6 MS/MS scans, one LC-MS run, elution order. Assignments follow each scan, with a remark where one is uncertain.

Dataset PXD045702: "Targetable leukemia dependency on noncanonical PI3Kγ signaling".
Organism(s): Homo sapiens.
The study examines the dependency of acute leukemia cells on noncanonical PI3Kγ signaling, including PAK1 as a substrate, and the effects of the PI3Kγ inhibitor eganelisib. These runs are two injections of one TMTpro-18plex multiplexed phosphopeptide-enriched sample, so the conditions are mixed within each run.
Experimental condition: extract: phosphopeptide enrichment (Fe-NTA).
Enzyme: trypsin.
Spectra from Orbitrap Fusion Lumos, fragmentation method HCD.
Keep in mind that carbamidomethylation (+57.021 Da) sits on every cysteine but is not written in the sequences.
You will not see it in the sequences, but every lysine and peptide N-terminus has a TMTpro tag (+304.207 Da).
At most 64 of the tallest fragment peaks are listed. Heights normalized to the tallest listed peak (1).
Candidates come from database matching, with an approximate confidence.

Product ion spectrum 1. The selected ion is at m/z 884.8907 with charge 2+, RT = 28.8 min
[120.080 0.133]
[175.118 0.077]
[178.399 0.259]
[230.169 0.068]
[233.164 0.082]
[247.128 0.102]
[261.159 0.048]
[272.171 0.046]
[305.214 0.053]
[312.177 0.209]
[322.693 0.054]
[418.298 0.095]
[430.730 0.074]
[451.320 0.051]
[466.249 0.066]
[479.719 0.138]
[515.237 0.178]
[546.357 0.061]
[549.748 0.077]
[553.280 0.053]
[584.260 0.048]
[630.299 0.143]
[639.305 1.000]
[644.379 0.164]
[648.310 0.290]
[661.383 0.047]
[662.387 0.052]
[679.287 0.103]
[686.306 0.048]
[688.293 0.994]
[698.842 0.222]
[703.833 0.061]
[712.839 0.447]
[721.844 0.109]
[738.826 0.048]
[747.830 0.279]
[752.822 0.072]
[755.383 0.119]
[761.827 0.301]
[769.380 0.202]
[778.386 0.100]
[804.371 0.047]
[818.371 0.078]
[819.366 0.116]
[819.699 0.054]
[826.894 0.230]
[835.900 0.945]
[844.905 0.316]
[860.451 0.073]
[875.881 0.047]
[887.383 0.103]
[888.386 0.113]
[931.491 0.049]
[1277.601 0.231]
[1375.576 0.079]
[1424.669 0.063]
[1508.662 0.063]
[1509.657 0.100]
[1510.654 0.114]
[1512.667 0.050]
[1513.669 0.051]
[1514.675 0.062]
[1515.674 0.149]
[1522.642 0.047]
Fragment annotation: 247.13 y2 | 515.24 b6++ | 1375.58 b10 | 688.29 b10++ | 1522.64 b11 | 761.83 b11++ | 818.37 b12++ | 644.38 b3-H3PO4 | 860.45 b5-H3PO4 | 931.49 b6-H3PO4 | 466.25 b6-H3PO4++ | 549.75 b7-H2O++ | 553.28 b8-H3PO4++ | 1277.60 b10-H3PO4 | 639.31 b10-H3PO4++ | 679.29 b10-H2O++ | 1424.67 b11-H3PO4 | 712.84 b11-H3PO4++ | 752.82 b11-H2O++ | 769.38 b12-H3PO4++ | 835.90 precursor-H3PO4++ | 875.88 precursor-H2O++ | 233.16 internal-FL-CO | 261.16 internal-FL | 120.08 imm. F | 305.21 whole tag
Match: RNS[Phospho]SEASSGDFLD - possible; or RNSS[Phospho]EASSGDFLD - possible

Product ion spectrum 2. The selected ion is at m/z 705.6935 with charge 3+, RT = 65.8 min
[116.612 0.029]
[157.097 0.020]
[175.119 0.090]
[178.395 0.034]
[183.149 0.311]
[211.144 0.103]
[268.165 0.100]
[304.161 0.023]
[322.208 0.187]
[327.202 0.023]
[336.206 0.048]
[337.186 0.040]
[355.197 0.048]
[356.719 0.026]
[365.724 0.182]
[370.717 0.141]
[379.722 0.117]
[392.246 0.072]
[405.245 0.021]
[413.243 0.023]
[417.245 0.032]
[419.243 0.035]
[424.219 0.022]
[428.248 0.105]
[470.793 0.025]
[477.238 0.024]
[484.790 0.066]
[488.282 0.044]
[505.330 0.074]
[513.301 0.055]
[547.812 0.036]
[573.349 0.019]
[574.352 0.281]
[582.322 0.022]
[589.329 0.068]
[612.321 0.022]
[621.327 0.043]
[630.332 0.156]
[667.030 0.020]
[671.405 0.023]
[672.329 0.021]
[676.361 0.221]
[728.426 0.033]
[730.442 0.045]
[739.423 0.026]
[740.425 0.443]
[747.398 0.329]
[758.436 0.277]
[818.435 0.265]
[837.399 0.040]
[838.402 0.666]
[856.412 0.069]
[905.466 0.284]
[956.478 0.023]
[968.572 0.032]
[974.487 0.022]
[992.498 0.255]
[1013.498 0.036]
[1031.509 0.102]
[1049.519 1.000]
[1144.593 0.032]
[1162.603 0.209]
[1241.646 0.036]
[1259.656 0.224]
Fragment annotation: 175.12 y1 | 304.16 y2 | 417.25 y3 | 488.28 y4 | 589.33 y5 | 676.36 y6 | 747.40 y7 | 818.44 y8 | 905.47 y9 | 992.50 y10 | 1049.52 y11 | 1162.60 y12 | 1259.66 y13 | 630.33 y13++ | 392.25 b1 | 505.33 b2 | 672.33 b3 | 856.41 b5 | 974.49 y10-H2O | 1031.51 y11-H2O | 1144.59 y12-H2O | 1241.65 y13-H2O | 621.33 y13-H2O++ | 574.35 b3-H3PO4 | 671.41 b4-H3PO4 | 758.44 b5-H3PO4 | 838.40 b5-H2O | 968.57 b7-H3PO4 | 183.15 internal-PL-CO | 211.14 internal-PL | 268.17 internal-PLG | 355.20 internal-SPLG
Match: SLS[Phospho]PSPLGSSAASTALER - confident

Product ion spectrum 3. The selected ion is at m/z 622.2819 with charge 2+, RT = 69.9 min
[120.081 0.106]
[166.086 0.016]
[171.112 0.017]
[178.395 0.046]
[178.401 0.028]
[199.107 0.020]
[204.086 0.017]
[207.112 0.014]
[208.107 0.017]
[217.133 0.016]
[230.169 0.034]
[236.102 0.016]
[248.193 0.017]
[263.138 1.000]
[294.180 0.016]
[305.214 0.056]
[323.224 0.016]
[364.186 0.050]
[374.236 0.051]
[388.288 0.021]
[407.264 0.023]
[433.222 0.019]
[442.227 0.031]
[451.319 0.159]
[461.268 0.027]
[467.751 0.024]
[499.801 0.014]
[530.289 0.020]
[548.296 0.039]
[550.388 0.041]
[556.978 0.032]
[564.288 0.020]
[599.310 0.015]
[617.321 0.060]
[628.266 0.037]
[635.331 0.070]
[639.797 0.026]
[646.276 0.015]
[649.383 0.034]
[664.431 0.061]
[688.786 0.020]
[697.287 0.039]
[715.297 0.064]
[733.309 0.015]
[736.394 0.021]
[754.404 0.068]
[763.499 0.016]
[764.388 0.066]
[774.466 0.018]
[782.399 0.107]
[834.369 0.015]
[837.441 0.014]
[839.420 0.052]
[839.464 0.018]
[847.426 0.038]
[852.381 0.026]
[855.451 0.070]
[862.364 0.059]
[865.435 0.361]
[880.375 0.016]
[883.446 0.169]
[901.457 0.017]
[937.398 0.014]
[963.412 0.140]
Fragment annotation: 166.09 y1 | 263.14 y2 | 364.19 y3 | 646.28 b3 | 733.31 b4 | 880.38 b5 | 461.27 b2-H3PO4 | 548.30 b3-H3PO4 | 628.27 b3-H2O | 635.33 b4-H3PO4 | 715.30 b4-H2O | 782.40 b5-H3PO4 | 862.36 b5-H2O | 883.45 b6-H3PO4 | 963.41 b6-H2O | 852.38 a5 | 171.11 internal-TP-CO | 199.11 internal-TP | 120.08 imm. F | 305.21 whole tag
Match: S[Phospho]SSSFTPF - likely; or SS[Phospho]SSFTPF - unlikely

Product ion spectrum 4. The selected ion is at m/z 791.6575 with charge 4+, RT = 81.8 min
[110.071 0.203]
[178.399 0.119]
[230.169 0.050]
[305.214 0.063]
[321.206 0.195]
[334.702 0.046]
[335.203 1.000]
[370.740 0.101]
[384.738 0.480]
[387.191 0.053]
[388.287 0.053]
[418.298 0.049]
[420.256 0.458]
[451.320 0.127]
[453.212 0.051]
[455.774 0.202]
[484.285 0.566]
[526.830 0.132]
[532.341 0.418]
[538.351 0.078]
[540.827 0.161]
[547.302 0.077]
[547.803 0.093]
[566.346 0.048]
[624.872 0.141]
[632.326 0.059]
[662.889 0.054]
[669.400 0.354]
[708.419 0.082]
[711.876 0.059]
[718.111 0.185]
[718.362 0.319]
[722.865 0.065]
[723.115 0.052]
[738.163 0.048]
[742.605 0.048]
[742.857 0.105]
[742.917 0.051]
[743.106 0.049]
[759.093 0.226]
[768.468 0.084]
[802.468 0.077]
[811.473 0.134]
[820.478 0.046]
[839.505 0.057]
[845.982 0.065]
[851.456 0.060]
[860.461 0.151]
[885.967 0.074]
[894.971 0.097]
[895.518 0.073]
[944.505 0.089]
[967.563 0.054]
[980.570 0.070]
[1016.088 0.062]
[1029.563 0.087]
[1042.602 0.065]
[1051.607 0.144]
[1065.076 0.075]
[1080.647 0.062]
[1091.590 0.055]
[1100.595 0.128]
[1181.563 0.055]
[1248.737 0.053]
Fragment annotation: 451.32 y1 | 538.35 y2 | 418.30 b1 | 532.34 b2 | 669.40 b3 | 335.20 b3++ | 768.47 b4 | 384.74 b4++ | 839.51 b5 | 420.26 b5++ | 455.77 b6++ | 967.56 b7 | 484.29 b7++ | 1080.65 b8 | 540.83 b8++ | 708.42 y4-H3PO4 | 711.88 y7-H3PO4++ | 860.46 y10-H3PO4++ | 1248.74 b10-H3PO4 | 624.87 b10-H3PO4++ | 110.07 imm. H | 305.21 whole tag
Match: LNHVAAGLVS[Phospho]PSLKS[Phospho]DTS[Phospho]SK - possible; or LNHVAAGLVS[Phospho]PSLKS[Phospho]DT[Phospho]SSK - unlikely

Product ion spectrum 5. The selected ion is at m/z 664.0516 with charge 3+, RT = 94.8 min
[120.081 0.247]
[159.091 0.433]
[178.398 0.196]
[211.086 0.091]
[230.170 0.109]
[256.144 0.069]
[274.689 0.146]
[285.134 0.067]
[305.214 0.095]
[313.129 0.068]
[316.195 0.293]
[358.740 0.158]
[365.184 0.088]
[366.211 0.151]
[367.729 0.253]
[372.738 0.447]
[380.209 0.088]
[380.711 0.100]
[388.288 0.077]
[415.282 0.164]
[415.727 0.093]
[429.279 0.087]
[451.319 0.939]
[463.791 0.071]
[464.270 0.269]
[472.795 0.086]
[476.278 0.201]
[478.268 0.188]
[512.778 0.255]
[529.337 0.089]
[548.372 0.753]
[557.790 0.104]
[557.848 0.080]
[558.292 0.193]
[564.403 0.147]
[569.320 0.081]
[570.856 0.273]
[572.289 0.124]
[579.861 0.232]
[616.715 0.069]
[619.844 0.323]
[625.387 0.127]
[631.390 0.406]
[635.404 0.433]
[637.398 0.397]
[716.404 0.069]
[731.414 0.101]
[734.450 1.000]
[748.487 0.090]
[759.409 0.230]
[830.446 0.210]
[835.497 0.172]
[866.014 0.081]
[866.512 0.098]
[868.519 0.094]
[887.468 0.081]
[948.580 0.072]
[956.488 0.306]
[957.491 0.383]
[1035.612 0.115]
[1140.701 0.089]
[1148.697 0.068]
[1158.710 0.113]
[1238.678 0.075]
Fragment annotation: 451.32 y1 | 637.40 y2 | 734.45 y3 | 367.73 y3++ | 835.50 y4 | 948.58 y5 | 1035.61 y6 | 1148.70 y7 | 631.39 y8++ | 365.18 b3++ | 478.27 b5++ | 316.20 b3-H3PO4++ | 372.74 b4-H3PO4++ | 429.28 b5-H3PO4++ | 472.80 b6-H3PO4++ | 512.78 b6-H2O++ | 529.34 b7-H3PO4++ | 569.32 b7-H2O++ | 1158.71 b8-H3PO4 | 1238.68 b8-H2O | 579.86 b8-H3PO4++ | 619.84 b8-H2O++ | 159.09 imm. W | 305.21 whole tag
Match: RTS[Phospho]IISLTPWK - probable; or RT[Phospho]SIISLTPWK - unlikely

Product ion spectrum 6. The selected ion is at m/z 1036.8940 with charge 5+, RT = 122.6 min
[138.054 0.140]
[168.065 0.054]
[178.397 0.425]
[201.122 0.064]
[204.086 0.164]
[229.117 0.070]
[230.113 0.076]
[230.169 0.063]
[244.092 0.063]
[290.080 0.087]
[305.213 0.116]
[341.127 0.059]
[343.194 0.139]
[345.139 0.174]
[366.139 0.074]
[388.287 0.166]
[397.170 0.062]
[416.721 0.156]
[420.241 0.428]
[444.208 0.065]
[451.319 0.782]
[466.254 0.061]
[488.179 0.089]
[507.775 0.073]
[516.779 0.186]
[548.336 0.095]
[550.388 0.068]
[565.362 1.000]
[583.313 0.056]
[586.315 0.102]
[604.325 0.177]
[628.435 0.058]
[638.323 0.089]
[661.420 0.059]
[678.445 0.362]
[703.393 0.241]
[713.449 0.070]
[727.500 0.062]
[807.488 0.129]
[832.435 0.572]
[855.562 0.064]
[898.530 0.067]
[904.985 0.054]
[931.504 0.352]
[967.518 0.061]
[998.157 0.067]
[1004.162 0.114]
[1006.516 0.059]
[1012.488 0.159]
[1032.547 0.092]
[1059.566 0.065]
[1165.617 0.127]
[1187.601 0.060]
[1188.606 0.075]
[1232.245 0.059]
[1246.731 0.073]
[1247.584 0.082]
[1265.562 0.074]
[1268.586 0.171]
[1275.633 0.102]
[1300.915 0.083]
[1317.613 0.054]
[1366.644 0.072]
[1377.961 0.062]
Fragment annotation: 451.32 y1 | 565.36 y2 | 678.45 y3 | 807.49 y4 | 967.52 y5 | 1165.62 y7 | 583.31 y7++ | 420.24 b1 | 604.33 b3 | 703.39 b4 | 832.44 b5 | 931.50 b6 | 1032.55 b7 | 1275.63 b9 | 1300.92 b30+++ | 548.34 y2-NH3 | 661.42 y3-NH3 | 1317.61 b20-H3PO4++ | 201.12 internal-VT | 229.12 internal-VE | 230.11 internal-TQ | 244.09 internal-QD | 290.08 internal-CE | 345.14 internal-TQD | 444.21 internal-VTQD | 488.18 internal-PTCE | 305.21 whole tag
Match: DPSVEVTQDLIDES[Phospho]EEERFEEM[Oxidation]PETSHLIDLPTCELNK isolated at M+2 - possible; or DPSVEVTQDLIDESEEERFEEM[Oxidation]PETS[Phospho]HLIDLPTCELNK isolated at M+2 - unlikely; or DPSVEVTQDLIDESEEERFEEM[Oxidation]PET[Phospho]SHLIDLPTCELNK isolated at M+2 - unlikely